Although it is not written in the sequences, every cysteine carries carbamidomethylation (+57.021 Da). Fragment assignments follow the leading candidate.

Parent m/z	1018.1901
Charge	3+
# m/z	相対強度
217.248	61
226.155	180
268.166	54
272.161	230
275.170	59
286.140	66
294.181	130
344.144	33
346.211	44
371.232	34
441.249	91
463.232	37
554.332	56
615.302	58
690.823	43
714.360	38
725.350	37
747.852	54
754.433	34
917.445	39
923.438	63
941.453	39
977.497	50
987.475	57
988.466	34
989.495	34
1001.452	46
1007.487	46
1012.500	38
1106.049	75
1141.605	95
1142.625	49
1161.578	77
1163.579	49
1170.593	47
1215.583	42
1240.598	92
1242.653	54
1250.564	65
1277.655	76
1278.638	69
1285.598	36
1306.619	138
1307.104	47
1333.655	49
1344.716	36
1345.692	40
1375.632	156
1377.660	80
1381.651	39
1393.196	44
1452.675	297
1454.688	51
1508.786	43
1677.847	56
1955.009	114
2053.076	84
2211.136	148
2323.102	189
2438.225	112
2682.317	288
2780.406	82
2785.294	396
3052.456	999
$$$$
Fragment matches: 275.170: y3 +AGK | 346.211: y4 +A | 294.181: y6^2+ +QL | 1141.605: y11 | 1242.653: y12 +T | 977.497: y18^2+ | 2053.076: y19 +V | 2211.136: y21 +SA | 2438.225: y23 +VQ | 2682.317: y25 +ED | 272.161: b3 +TAV | 371.232: b4 +V | 615.302: b6 +ED | 714.360: b7 +V | 1161.578: y22-17^2+ | 1345.692: b25-17^2+ | 1012.500: precursor-17^3+ | 286.140: internal VGE | 344.144: internal VED
First choice: TAVVEDVQSAVGEFIHQTPQTDLQLAAGK
ID confidence: 90%
PTMs: none
Calculated monoisotopic mass: 3051.5513 Da
Mass error: -0.9 ppm
Matched intensity: 28%
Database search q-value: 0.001
Protein: Nucleolar protein 11-like (nol11, Q4V9P9)
Observed mass: 3051.548 Da
Stretches of unproven order: T1-V3, E5-D6, S9-A10, G12-Q17, P19-L23, Q24-L25, A27-K29

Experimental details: The sample under study is from Danio rerio. Conditions of this sample: material: regenerating mandible tissue. The digestion used trypsin. The mass spectrometer used for acquisition was Q Exactive HF. These are deconvoluted peaks, so an ion of higher charge, the precursor included, can appear at its 1+ m/z.